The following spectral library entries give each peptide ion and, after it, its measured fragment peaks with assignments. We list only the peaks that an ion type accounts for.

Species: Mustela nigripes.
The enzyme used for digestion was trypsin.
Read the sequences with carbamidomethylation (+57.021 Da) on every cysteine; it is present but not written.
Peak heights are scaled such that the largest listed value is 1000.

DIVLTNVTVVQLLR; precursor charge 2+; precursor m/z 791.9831
175.12 300 (y1), 201.12 835 (a2), 229.12 1000 (b2), 328.18 555 (b3), 428.25 78 (VLTN internal), 441.27 74 (b4), 529.34 104 (y4), 628.41 193 (y5), 727.48 151 (y6), 828.53 648 (y7),
927.59 156 (y8), 1041.64 321 (y9), 1142.69 394 (y10), 1255.76 232 (y11)
Probability correct: 99%

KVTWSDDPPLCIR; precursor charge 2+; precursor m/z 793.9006
175.12 45 (y1), 200.18 16 (a2), 210.16 25 (b2-H2O), 211.14 18 (b2-NH3), 228.17 30 (b2), 260.14 59 (TW-CO internal), 288.13 70 (TW internal), 311.21 23 (b3-H2O), 329.22 34 (b3), 378.22 19 (y6++),
448.23 16 (y3), 487.30 25 (a4), 515.30 16 (b4), 658.37 33 (y5), 717.36 25 (b6), 738.39 54 (y6-NH3), 755.42 1000 (y6), 784.90 19 (precursor-H2O++), 814.38 34 (b7-H2O), 815.36 16 (b7-NH3),
832.38 87 (b7), 870.45 45 (y7), 985.48 36 (y8), 1054.51 19 (y9-H2O), 1072.51 133 (y9), 1258.58 85 (y10), 1359.64 137 (y11), 1458.71 40 (y12)
Probability correct: 99%

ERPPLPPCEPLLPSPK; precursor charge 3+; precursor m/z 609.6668
244.17 237 (y2), 269.13 89 (b2-NH3), 286.15 116 (b2), 345.70 94 (b6++), 387.13 103 (PCE internal), 394.23 152 (b7++), 428.25 323 (y4), 565.34 485 (a5), 575.33 171 (b5-H2O), 593.34 1000 (b5),
617.83 282 (y11++), 751.46 325 (y7), 1137.60 254 (y10)
Probability correct: 99%